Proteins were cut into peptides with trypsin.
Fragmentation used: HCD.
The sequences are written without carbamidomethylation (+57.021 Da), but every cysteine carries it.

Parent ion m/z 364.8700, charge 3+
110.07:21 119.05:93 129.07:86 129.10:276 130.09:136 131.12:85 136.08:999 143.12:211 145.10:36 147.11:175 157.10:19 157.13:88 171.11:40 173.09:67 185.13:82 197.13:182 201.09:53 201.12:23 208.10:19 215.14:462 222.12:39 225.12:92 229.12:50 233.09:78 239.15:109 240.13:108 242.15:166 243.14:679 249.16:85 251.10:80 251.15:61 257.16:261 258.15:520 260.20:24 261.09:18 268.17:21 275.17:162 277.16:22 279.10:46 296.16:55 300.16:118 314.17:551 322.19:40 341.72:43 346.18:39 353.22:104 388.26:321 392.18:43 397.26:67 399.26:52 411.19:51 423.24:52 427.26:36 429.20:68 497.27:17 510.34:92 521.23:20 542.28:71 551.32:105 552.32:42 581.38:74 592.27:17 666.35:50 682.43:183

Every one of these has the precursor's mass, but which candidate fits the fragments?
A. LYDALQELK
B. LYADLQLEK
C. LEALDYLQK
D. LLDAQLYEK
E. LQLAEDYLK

C fits best. b and y ion matches: 4 for A, 2 for B, 9 for C, 1 for D and 3 for E.

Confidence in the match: high
Assignments:
147.11,y1 +K
275.17,y2 +Q
388.26,y3 +L
551.32,y4 +Y
666.35,y5 +D
243.14,b2 +LE
314.17,b3 +A
427.26,b4 +L
542.28,b5 +D
129.10,y1-H2O
130.09,y1-NH3
257.16,y2-H2O
258.15,y2-NH3
225.12,b2-H2O
296.16,b3-H2O
215.14,a2
399.26,a4
157.13,int AL-CO
173.09,int EA-CO
185.13,int AL
201.09,int EA
201.12,int LD-CO
229.12,int LD
242.15,int LQ
249.16,int YL-CO
251.10,int DY-CO
277.16,int YL
279.10,int DY
300.16,int ALD
392.18,int LDY
429.20,int EALD
136.08,Y immonium